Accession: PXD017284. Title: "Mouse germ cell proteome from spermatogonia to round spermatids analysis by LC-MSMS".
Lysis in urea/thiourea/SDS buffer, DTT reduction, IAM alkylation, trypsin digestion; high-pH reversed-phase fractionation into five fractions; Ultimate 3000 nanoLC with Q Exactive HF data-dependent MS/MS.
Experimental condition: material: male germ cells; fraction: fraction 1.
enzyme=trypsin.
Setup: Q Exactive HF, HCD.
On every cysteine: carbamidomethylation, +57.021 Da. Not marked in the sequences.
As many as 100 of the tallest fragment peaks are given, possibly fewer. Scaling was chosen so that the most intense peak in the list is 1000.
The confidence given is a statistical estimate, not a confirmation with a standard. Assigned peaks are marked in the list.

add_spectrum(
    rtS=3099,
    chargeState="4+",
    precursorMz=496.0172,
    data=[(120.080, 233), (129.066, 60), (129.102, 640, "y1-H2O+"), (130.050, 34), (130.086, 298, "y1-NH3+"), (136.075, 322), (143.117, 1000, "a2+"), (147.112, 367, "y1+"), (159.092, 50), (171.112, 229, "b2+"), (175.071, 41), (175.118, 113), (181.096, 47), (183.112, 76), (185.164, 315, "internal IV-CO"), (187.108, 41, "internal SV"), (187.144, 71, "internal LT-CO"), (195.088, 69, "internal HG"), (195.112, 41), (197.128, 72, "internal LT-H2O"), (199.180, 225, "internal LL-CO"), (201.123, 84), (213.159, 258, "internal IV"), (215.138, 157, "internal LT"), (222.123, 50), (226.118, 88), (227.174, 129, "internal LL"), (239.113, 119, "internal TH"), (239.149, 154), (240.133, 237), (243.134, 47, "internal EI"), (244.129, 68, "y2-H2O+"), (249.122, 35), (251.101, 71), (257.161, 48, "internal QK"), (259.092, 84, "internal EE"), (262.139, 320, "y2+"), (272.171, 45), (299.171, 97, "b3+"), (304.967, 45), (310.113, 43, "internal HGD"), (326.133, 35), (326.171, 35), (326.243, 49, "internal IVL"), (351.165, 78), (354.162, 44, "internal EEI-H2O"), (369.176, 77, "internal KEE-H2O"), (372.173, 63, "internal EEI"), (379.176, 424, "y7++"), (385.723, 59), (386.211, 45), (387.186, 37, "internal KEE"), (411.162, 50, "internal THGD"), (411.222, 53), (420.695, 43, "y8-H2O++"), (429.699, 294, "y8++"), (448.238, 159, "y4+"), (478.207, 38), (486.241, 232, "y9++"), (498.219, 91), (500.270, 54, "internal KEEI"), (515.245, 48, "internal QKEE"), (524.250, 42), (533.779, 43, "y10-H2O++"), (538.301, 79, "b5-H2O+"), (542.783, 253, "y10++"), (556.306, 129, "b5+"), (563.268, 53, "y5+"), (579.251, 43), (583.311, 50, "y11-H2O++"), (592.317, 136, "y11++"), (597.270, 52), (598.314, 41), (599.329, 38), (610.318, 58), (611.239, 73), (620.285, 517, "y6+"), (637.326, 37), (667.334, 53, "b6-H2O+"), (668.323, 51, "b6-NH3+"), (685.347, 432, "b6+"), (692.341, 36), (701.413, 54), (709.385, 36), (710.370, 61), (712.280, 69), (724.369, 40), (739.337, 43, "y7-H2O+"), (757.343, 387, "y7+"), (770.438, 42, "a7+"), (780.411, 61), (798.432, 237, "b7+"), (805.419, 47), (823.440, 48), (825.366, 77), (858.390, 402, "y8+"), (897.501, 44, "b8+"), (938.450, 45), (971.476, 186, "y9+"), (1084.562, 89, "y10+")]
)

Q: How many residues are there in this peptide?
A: It has 18 residues.

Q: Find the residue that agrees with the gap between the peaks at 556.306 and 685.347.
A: Gap: 129.041 | Match: glutamate (E) | Residue mass: 129.043

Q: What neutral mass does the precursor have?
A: The value is 1980.040 Da, the product of (m/z − 1.00728) and 4.

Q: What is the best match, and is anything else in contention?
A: GLQKEEIVLLTHGDSVDK
Probability: 0.99
Runners-up: nothing close

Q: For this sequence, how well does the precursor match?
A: m/z (calc) = 496.0205; error = -6.6 ppm.

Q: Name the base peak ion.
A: Peak m/z 143.117 -> a2+: the first 2 residues (GL), charge 1+, minus CO.

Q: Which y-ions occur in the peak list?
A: y1, y2, y4, y5, y6, y7, y8, y9, y10 and y11.

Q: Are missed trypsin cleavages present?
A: The missed-cleavage count is 1, with no cut after K4.